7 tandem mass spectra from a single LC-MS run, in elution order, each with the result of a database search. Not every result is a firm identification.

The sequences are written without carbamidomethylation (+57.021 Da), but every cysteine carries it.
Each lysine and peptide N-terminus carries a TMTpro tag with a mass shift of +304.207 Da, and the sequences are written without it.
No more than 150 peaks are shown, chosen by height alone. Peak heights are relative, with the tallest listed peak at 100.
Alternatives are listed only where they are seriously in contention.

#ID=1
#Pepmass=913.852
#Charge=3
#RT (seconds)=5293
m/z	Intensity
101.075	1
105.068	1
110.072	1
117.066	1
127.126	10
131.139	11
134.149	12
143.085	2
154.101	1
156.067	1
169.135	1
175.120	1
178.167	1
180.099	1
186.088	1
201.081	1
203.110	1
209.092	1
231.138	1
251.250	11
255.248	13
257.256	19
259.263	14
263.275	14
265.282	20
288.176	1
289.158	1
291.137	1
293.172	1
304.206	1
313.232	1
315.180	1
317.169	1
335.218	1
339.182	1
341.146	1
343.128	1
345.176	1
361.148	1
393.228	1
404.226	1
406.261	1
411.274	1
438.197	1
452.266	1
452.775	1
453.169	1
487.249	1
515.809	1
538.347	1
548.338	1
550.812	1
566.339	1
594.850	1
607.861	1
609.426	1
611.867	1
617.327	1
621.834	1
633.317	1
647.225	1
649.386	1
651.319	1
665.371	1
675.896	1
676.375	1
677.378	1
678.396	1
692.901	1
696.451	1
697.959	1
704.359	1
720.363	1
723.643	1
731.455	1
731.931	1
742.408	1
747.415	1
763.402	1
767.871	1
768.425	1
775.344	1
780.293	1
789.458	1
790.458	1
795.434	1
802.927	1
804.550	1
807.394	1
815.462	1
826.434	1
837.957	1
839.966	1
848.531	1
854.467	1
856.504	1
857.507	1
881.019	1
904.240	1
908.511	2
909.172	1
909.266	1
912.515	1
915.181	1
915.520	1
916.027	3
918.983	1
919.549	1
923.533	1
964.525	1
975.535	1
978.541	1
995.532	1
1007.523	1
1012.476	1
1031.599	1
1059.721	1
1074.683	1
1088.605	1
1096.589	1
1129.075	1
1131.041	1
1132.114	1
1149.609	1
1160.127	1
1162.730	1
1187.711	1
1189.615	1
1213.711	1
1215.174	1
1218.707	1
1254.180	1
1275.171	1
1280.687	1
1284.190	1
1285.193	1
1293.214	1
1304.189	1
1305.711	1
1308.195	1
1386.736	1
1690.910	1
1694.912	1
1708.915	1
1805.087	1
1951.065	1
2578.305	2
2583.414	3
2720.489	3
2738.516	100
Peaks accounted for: 175.120 y1 +R; 411.274 y4++ +TLK; 747.415 y12++; 1708.915 y14 +SQ; 918.983 y15++ +Q; 975.535 y16++ +L; 1096.589 y18++ +EL; 1132.114 y19++ +A; 406.261 b1 +T; 548.338 b3 +AA; 790.458 b5 +EL; 1031.599 b7 +LQ; 802.927 y13-NH3++; 1690.910 y14-H2O; 127.126 reporter ion; 131.139 reporter ion; 134.149 reporter ion
Best match: TAAELLQSQGSQAGGSQTLKR
Posterior probability: 60%

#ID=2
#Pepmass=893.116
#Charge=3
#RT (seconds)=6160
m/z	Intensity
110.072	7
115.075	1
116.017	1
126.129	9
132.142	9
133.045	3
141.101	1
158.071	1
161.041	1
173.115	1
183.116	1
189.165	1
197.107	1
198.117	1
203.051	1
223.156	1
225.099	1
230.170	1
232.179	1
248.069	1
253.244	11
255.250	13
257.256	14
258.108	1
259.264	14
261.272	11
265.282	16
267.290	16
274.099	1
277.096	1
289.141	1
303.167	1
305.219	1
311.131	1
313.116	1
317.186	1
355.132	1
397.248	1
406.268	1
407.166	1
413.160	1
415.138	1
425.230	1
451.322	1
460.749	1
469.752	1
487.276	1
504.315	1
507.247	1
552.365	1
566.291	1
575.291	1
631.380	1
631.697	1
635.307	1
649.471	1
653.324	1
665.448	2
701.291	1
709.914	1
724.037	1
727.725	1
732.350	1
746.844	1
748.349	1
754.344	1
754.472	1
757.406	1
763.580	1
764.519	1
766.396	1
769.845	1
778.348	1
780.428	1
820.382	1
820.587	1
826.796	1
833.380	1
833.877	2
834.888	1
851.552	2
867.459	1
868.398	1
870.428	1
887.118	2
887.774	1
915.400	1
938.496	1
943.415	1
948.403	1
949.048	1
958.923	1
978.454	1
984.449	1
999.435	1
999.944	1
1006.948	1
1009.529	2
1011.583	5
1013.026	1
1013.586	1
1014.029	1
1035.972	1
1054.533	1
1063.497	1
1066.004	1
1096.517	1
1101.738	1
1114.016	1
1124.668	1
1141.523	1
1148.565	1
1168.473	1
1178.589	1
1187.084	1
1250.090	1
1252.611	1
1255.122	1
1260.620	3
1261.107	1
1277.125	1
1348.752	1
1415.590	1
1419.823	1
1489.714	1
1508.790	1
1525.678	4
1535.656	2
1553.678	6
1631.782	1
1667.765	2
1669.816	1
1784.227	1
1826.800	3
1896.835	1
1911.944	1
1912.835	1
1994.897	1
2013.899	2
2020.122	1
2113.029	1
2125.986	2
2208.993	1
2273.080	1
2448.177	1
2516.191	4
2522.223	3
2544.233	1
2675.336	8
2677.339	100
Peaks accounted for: 451.322 y1 +K; 552.365 y2 +T; 665.448 y3 +L; 764.519 y4 +V; 851.552 y5 +S; 1011.583 y6 +C; 1124.668 y7 +I; 1348.752 y9 +SH; 1508.790 y10 +C; 870.428 y12++ +AC; 1911.944 y14 +TA; 1013.026 y15++ +L; 406.268 b1 +T; 566.291 b2 +C; 653.324 b3 +S; 766.396 b4 +L; 867.459 b5 +T; 938.496 b6 +A; 1009.529 b7 +A; 1553.678 b11; 833.877 b12++ +I; 1826.800 b13 +C; 1006.948 b15++ +SV; 2125.986 b16 +L; 1063.497 b16++; 1114.016 b17++ +T; 635.307 b3-H2O; 1535.656 b11-H2O; 948.403 b14-H2O++; 1994.897 b15-H2O; 2208.993 b17-H2O; 1525.678 a11; 887.118 prec-H2O+++; 2677.339 prec; 110.072 immonium H; 126.129 reporter ion; 132.142 reporter ion
Best match: TCSLTAACCSHICSVLTK
Posterior probability: 90%

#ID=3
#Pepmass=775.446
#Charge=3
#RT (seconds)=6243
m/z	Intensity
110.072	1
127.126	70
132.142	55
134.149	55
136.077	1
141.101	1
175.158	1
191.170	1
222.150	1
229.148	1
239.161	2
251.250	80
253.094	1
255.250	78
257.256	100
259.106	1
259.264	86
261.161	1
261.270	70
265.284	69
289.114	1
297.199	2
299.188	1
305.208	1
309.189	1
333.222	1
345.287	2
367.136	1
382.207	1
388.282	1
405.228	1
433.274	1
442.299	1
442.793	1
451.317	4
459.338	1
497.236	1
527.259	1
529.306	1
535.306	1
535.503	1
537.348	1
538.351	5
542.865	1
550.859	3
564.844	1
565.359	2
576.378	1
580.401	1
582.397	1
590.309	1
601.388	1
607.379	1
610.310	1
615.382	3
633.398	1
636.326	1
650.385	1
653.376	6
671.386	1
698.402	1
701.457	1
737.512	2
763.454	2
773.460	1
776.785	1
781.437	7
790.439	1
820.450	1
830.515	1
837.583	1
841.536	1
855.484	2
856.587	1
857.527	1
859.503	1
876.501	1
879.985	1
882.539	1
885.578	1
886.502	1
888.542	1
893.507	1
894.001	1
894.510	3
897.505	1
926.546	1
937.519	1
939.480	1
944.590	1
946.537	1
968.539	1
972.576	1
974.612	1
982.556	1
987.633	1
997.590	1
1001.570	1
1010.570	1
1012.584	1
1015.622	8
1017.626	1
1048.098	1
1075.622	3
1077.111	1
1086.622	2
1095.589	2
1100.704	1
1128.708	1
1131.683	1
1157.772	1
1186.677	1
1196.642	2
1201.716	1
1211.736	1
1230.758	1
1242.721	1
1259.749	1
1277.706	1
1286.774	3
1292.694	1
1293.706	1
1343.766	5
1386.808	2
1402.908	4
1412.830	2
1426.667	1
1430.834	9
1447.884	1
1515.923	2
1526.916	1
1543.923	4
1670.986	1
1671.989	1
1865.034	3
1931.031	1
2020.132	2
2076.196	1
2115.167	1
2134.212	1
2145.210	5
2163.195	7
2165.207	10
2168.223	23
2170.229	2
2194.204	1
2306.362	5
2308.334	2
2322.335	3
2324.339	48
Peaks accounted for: 451.317 y1 +K; 538.351 y2 +S; 653.376 y3 +D; 781.437 y4 +Q; 894.510 y5 +L; 1095.589 y8 +GGS; 1196.642 y9 +T; 737.512 b1 +K; 442.793 b2++ +F; 1015.622 b3 +M; 1128.708 b4 +I; 615.382 b5++ +T; 1286.774 b6 +G; 1430.834 b8 +GS; 1543.923 b9 +L; 1671.989 b10 +Q; 937.519 b12++ +DS; 261.161 y2-NH3++; 876.501 y5-H2O; 590.309 y9-NH3++; 1292.694 y10-NH3; 1211.736 b5-H2O; 1412.830 b8-H2O; 763.454 b9-H2O++; 856.587 a2; 987.633 a3; 1515.923 a9; 2324.339 prec; 127.126 reporter ion; 132.142 reporter ion; 134.149 reporter ion
Best match: KFMITGGSLQDSK
Posterior probability: 90%

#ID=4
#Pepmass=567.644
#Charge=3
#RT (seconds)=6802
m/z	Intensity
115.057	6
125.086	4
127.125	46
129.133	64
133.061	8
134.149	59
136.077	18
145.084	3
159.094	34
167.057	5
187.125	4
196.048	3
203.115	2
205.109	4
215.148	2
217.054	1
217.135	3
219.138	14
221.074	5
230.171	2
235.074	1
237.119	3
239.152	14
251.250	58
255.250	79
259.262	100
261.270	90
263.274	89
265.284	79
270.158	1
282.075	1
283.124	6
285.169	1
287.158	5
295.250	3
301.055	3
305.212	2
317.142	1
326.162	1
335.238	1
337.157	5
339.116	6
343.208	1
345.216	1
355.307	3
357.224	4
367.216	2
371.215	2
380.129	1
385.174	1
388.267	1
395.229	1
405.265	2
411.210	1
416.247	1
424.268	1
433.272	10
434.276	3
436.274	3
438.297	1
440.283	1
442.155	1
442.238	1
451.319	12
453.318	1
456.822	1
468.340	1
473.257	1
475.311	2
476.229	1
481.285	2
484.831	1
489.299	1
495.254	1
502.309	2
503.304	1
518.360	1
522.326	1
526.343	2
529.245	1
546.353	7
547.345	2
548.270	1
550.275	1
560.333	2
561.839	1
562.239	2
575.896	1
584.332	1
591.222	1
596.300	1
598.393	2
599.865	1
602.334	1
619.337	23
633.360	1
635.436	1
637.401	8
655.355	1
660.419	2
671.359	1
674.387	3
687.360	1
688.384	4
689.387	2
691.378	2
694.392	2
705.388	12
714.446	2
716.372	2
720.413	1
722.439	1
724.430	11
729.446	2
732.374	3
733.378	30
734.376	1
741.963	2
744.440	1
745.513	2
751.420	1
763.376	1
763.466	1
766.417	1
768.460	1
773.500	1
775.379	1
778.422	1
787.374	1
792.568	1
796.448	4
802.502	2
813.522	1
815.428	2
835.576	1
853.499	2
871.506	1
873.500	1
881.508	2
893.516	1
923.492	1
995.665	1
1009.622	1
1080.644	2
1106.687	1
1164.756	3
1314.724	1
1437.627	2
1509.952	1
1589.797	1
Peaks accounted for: 451.319 y1 +K; 637.401 y2 +W; 724.430 y3 +S; 871.506 y4 +F; 433.272 b1 +Q; 619.337 b3 +AD; 733.378 b4 +N; 705.388 a4; 159.094 immonium W; 305.212 cleaved tag; 127.125 reporter ion; 129.133 reporter ion; 134.149 reporter ion; 434.276 b1 isotope; 734.376 b4 isotope
Best match: QADNPFSWK
Posterior probability: 90%

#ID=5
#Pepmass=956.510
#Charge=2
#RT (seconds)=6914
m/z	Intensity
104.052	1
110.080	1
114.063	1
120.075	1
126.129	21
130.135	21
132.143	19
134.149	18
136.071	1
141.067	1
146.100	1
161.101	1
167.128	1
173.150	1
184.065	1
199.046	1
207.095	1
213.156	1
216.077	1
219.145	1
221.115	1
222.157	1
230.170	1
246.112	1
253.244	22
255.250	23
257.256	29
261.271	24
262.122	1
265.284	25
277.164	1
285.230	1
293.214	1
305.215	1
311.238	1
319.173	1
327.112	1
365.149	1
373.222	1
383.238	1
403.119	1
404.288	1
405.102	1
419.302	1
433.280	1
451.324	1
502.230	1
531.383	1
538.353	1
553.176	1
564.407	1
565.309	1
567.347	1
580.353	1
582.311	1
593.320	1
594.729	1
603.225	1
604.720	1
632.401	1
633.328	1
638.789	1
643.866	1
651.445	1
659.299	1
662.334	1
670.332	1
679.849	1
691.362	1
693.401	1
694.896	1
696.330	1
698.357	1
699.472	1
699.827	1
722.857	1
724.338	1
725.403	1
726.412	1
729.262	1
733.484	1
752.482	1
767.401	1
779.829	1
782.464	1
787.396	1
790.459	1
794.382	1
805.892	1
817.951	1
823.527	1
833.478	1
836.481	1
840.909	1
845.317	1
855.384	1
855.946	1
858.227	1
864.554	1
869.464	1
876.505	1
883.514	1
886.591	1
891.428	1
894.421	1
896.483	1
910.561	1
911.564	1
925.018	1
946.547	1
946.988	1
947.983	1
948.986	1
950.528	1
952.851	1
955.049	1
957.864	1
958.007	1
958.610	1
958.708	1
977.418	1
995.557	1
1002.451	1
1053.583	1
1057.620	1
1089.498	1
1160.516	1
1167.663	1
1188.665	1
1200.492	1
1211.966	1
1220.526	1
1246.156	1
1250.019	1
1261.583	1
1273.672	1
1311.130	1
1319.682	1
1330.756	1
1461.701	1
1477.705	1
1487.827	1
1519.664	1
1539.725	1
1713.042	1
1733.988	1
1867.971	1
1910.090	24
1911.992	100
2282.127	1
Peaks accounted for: 451.324 y1 +K; 538.353 y2 +S; 651.445 y3 +L; 752.482 y4 +T; 823.527 y5 +A; 910.561 y6 +S; 1057.620 y7 +F; 1188.665 y8 +M; 1319.682 y9 +M; 433.280 b1 +Q; 724.338 b3 +CM; 855.384 b4 +M; 1002.451 b5 +F; 1089.498 b6 +S; 1160.516 b7 +A; 1261.583 b8 +T; 1461.701 b10 +LS; 565.309 a2; 947.983 prec-NH3++; 1911.992 prec; 104.052 immonium M; 305.215 cleaved tag; 126.129 reporter ion; 130.135 reporter ion; 132.143 reporter ion; 134.149 reporter ion; 911.564 y6 isotope
Best match: QCMMFSATLSK
Posterior probability: 60%

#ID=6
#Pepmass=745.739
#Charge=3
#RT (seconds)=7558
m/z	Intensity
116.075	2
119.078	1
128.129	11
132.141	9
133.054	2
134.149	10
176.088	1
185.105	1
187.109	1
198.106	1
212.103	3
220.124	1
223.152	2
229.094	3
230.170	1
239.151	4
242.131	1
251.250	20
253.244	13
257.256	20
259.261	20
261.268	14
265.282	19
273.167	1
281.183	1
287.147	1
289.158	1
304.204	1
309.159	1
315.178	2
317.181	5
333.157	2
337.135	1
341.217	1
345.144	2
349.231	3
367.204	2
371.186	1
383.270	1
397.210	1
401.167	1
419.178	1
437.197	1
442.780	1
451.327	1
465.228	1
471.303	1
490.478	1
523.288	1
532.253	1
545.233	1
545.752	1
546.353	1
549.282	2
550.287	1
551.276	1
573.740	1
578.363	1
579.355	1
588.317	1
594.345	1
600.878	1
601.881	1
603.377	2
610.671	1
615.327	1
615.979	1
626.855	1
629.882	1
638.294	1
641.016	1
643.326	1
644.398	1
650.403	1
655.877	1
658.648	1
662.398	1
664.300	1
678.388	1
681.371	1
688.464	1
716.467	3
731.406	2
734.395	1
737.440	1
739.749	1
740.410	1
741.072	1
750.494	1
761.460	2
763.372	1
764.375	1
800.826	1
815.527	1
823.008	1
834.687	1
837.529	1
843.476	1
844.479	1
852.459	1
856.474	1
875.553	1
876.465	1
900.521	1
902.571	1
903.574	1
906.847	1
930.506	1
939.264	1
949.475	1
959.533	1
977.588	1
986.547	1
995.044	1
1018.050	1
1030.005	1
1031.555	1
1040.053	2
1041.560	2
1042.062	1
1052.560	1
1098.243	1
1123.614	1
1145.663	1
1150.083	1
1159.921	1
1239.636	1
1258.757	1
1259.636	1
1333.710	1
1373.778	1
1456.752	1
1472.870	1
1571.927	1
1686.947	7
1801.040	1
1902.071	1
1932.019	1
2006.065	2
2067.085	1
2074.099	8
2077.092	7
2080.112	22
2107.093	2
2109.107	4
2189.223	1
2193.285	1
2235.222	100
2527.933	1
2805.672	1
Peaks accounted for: 549.282 y4; 664.300 y5 +D; 763.372 y6 +V; 949.475 y8 +SV; 1259.636 y11 +PNV; 930.506 y16++; 875.553 b5; 594.345 b8++ +TPN; 1373.778 b10 +VS; 1472.870 b11 +V; 1571.927 b12 +V; 1686.947 b13 +D; 900.521 b14++ +L; 532.253 y4-NH3; 662.398 b3-NH3; 761.460 b4-NH3; 678.388 b10-H2O++; 739.749 prec-H2O+++; 2235.222 prec; 128.129 reporter ion; 132.141 reporter ion; 134.149 reporter ion; 550.287 y4 isotope; 764.375 y6 isotope
Best match: AFRVPTPNVSVVDLTCR
Posterior probability: 90%

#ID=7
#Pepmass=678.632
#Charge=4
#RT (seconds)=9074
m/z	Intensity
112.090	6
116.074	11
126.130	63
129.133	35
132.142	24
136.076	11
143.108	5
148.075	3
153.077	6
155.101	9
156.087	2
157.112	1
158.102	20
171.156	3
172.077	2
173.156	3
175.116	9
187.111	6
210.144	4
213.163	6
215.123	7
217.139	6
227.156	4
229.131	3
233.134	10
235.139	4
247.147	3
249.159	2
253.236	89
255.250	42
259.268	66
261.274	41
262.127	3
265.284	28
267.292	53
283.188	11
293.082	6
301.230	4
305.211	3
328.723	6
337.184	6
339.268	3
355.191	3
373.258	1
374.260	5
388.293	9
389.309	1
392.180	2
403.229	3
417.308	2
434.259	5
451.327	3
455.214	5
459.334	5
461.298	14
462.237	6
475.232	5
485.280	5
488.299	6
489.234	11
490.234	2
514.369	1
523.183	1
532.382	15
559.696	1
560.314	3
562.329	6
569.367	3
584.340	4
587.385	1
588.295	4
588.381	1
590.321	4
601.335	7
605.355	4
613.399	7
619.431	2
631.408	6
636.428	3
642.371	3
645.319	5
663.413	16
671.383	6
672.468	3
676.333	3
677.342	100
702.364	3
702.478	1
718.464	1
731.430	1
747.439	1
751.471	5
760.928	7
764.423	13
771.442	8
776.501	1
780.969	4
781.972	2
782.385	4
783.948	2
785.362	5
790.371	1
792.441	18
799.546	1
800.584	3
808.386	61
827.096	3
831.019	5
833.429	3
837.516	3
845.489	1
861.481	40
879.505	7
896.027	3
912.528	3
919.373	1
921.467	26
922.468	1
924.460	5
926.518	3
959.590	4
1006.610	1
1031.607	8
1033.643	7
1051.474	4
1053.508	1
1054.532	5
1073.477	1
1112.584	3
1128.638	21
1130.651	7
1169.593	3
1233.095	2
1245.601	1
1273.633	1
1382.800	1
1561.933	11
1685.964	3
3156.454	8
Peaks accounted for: 175.116 y1 +R; 373.258 y3 +VV; 764.423 y6 +YLD; 861.481 y7 +P; 1031.607 y9 +GL; 1128.638 y10 +P; 780.969 y11++ +K; 896.027 y13++ +MV; 434.259 b1 +E; 808.386 b5; 921.467 b6 +L; 792.441 b9++ +MVK; 584.340 y5-NH3; 1130.651 y18-H2O++; 790.371 b5-H2O; 392.180 int(YLD); 489.234 int(PYLD); 587.385 int(KPG); 663.413 int(MVK); 776.501 int(LMVK); 136.076 immonium Y; 305.211 cleaved tag; 126.130 reporter ion; 129.133 reporter ion; 132.142 reporter ion; 490.234 int(PYLD) isotope; 922.468 b6 isotope
Best match: EGADMLMVKPGLPYLDVVR
Posterior probability: 99%

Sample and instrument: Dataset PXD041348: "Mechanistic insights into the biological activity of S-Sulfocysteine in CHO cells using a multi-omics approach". Sample source (organism): Cricetulus griseus. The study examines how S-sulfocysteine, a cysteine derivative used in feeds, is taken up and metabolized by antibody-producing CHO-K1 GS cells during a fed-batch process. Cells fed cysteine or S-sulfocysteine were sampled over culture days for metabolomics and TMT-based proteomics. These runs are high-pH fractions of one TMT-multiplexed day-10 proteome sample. Sample conditions: run type: fraction series; strain: CHO-K1 GS; material: cells; extract: tryptic peptides, high pH reversed-phase fraction; fraction: fraction 4. Proteolysis: trypsin. MS instrument: timsTOF Pro.